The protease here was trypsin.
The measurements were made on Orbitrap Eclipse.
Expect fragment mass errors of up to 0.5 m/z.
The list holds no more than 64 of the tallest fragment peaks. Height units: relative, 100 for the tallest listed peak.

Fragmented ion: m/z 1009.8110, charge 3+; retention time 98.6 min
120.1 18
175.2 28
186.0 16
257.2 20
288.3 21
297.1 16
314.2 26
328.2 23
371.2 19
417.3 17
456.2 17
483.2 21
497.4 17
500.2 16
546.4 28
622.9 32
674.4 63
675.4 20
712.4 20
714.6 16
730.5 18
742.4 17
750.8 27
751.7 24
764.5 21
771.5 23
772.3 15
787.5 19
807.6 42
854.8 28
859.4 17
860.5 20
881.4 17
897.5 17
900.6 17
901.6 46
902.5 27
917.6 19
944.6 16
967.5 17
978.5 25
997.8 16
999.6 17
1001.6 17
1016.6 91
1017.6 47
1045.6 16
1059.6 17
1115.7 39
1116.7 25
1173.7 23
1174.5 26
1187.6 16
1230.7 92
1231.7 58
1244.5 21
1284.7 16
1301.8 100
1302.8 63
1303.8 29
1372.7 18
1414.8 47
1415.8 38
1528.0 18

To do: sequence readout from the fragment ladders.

From precursor m/z 1009.8110 and charge 3+, the neutral mass comes to 3026.411 Da.

y ions read from the C-terminal end; the starting point is water plus a proton (19.018):
y1 175.2: +156.2 = R
y2 288.3: +113.1 = L/I
y3 417.3: +129.0 = E
y4 546.4: +129.1 = E
y5 674.4: +128.0 = K/Q
y6 787.5: +113.1 = L/I
y7 901.6: +114.1 = N
y8 1016.6: +115.0 = D
y9 1115.7: +99.1 = V
y10 1230.7: +115.0 = D
y11 1301.8: +71.1 = A
y12 1414.8: +113.0 = L/I
y13 1528.0: +113.2 = L/I
Last y -> MH+ (whole peptide): 1499.4 = an unassigned stretch

We read the b series from the N-terminus, starting from a proton (1.007):
b(n) 314.2: +313.2 = an unassigned stretch
b(n) 371.2: +57.0 = G
b(n) 500.2: +129.0 = E
b(n) 730.5: +230.3 = a gap consistent with D + D, or E + T, or M + V
b(n) 859.4: +128.9 = E
b(n) 1045.6: +186.2 = a gap consistent with W, or A + D, or E + G, or S + V
b(n) 1244.5: +198.9 = a gap consistent with A + K/Q
b(n) 1372.7: +128.2 = K/Q

Across the two ladders, b 1372.7 to the complement of y 1528.0: 127.7 = K/Q

Combined: [313.2]GE[230.3]E[186.2][198.9](K/Q)(K/Q)LLADVDNL(K/Q)EELR. These steps give only the mass of each gap. Leu and Ile weigh the same, so both are written L.

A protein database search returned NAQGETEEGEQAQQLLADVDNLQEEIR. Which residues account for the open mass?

NAQ weighs 313.139, for the gap of 313.2.
TE weighs 230.090, for the gap of 230.3.
GE weighs 186.064, for the gap of 186.2.
QA weighs 199.096, for the gap of 198.9.
The peptide's calculated mass is 3026.406 Da.

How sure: very strong, 99%
Peak labels: {"175.2": "y1", "288.3": "y2", "417.3": "y3", "546.4": "y4", "674.4": "y5", "787.5": "y6", "901.6": "y7", "1016.6": "y8", "1115.7": "y9", "1230.7": "y10", "1301.8": "y11", "1414.8": "y12", "1528.0": "y13", "764.5": "y13^2+", "314.2": "b3", "371.2": "b4", "500.2": "b5", "730.5": "b7", "859.4": "b8", "1045.6": "b10", "1244.5": "b12", "622.9": "b12^2+", "1372.7": "b13", "750.8": "b14^2+", "807.6": "b15^2+", "999.6": "y8-NH3", "1284.7": "y11-NH3", "483.2": "b5-NH3", "712.4": "b7-H2O", "675.4": "y5 M+1", "902.5": "y7 M+1", "1017.6": "y8 M+1", "1116.7": "y9 M+1", "1231.7": "y10 M+1", "1302.8": "y11 M+1", "1415.8": "y12 M+1"}